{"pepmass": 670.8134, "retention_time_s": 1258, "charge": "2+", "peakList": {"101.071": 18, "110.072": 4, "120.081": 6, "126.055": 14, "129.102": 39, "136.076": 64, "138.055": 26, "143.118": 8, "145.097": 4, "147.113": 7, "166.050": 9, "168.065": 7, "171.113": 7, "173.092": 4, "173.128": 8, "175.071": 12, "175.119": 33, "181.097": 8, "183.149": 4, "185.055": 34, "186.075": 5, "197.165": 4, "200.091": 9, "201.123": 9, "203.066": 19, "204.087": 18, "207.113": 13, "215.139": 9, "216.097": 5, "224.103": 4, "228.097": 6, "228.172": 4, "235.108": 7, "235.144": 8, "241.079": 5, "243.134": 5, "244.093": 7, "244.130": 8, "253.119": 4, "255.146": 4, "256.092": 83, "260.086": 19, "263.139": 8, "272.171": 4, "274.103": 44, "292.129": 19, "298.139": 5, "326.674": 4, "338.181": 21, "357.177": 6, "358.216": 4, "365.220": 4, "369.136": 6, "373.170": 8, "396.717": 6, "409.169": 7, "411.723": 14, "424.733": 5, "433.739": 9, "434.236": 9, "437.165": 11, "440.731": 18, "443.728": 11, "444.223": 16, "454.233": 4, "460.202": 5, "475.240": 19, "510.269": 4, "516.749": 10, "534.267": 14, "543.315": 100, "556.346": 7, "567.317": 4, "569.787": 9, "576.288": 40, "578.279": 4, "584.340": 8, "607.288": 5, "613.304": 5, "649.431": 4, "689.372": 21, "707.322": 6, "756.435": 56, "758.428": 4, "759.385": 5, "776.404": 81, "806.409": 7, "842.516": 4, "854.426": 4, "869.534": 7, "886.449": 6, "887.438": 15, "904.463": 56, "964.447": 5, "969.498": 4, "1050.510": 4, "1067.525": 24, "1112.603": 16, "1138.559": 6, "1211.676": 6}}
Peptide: DSAYQSITHYR (confidence 99%)
PTMs: none
Chemical formula: C58H85N17O20
Matched intensity: 54%
Cleavages seen: 10 of 10
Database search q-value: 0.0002
Protein: Emerin (EMD, P50402)
Organism: Homo sapiens
Precursor neutral mass: 1339.612 Da
Peak assignments: 175.119 y(1) | 338.181 y(2) | 475.240 y(3) | 576.288 y(4) | 689.372 y(5) | 776.404 y(6) | 904.463 y(7) | 1067.525 y(8) | 534.267 y(8)(2+) | 1138.559 y(9) | 569.787 y(9)(2+) | 613.304 y(10)(2+) | 203.066 b(2) | 274.103 b(3) | 437.165 b(4) | 759.385 y(6)-17 | 886.449 y(7)-18 | 887.438 y(7)-17 | 443.728 y(7)-18(2+) | 444.223 y(7)-17(2+) | 185.055 b(2)-18 | 256.092 b(3)-18 | 175.071 a(2) | 409.169 a(4) | 173.128 internal SI-28 | 201.123 internal SI | 207.113 internal AY-28 | 215.139 internal IT | 216.097 internal QS | 235.108 internal AY | 292.129 internal YQ | 101.071 immonium Q | 110.072 immonium H | 136.076 immonium Y

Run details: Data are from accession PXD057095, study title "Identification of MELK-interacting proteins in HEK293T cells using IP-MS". Organism: Homo sapiens. Proteins were proteolysed with trypsin. Instrument: Q Exactive HF; fragmentation: HCD.